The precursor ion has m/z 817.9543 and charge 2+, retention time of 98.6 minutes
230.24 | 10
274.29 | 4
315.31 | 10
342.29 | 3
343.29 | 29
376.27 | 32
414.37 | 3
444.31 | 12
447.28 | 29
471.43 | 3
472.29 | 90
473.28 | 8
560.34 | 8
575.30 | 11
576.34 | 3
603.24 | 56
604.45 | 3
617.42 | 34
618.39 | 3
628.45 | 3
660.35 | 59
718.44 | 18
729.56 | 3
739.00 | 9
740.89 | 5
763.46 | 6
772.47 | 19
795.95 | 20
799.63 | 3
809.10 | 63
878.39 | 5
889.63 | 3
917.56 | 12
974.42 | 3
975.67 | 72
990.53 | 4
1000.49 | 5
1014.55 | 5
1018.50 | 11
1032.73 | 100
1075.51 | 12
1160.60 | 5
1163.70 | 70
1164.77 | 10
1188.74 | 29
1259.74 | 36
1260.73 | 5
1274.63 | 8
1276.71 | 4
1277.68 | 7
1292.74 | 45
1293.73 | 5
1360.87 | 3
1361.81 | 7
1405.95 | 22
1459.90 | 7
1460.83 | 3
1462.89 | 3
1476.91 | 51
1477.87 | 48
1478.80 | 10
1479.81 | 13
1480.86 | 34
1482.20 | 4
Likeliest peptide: (+229.16)-LEMGPC(+57.02)TGLAK(+229.16) - high
Mods: a TMT 6/10/11-plex tag on the N-terminus, carbamidomethylation on C6 and a TMT 6/10/11-plex tag on K11 | Elemental formula: C65[13C]8H125N15[15N]2O20S2 | Calculated mass: 1633.8937 Da | Matched intensity: 74% | Protein match: Tenascin (PAPYR_951, A0ABQ8UT77) | Position in protein: 1614-1624 | Species: Paratrimastix pyriformis | Order taken from the database: none
Peaks accounted for:
230.24 | 10 [unassigned]
274.29 | 4 [unassigned]
315.31 | 10 [a1]
342.29 | 3 [unassigned]
343.29 | 29 [b1]
376.27 | 32 [y1]
414.37 | 3 [unassigned]
444.31 | 12 [a2]
447.28 | 29 [y2]
471.43 | 3 [unassigned]
472.29 | 90 [b2]
473.28 | 8 [b2 13C]
560.34 | 8 [y3]
575.30 | 11 [a3]
576.34 | 3 [unassigned]
603.24 | 56 [b3]
604.45 | 3 [unassigned]
617.42 | 34 [y4]
618.39 | 3 [y4 13C]
628.45 | 3 [unassigned]
660.35 | 59 [b4]
718.44 | 18 [y5]
729.56 | 3 [a5]
739.00 | 9 [unassigned]
740.89 | 5 [unassigned]
763.46 | 6 [unassigned]
772.47 | 19 [unassigned]
795.95 | 20 [unassigned]
799.63 | 3 [unassigned]
809.10 | 63 [parent-H2O²⁺]
878.39 | 5 [y6]
889.63 | 3 [unassigned]
917.56 | 12 [b6]
974.42 | 3 [unassigned]
975.67 | 72 [y7]
990.53 | 4 [a7]
1000.49 | 5 [b7-H2O]
1014.55 | 5 [y8-H2O]
1018.50 | 11 [b7]
1032.73 | 100 [y8]
1075.51 | 12 [b8]
1160.60 | 5 [a9]
1163.70 | 70 [y9]
1164.77 | 10 [y9 13C]
1188.74 | 29 [b9]
1259.74 | 36 [b10]
1260.73 | 5 [b10 13C]
1274.63 | 8 [y10-H2O]
1276.71 | 4 [unassigned]
1277.68 | 7 [unassigned]
1292.74 | 45 [y10]
1293.73 | 5 [y10 13C]
1360.87 | 3 [unassigned]
1361.81 | 7 [unassigned]
1405.95 | 22 [unassigned]
1459.90 | 7 [unassigned]
1460.83 | 3 [unassigned]
1462.89 | 3 [unassigned]
1476.91 | 51 [unassigned]
1477.87 | 48 [unassigned]
1478.80 | 10 [unassigned]
1479.81 | 13 [unassigned]
1480.86 | 34 [unassigned]
1482.20 | 4 [unassigned]

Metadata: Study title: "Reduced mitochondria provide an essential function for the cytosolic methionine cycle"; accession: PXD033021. Sampled organism(s): Paratrimastix pyriformis. Recorded for this sample: material: cells; tmt channels: differential centrifugation subcellular fractions (LOPIT). Enzymatic digestion was performed using trypsin. Instrument = Orbitrap Fusion; fragmentation = CID. Low-resolution MS/MS; allow 0.5 m/z on fragment masses.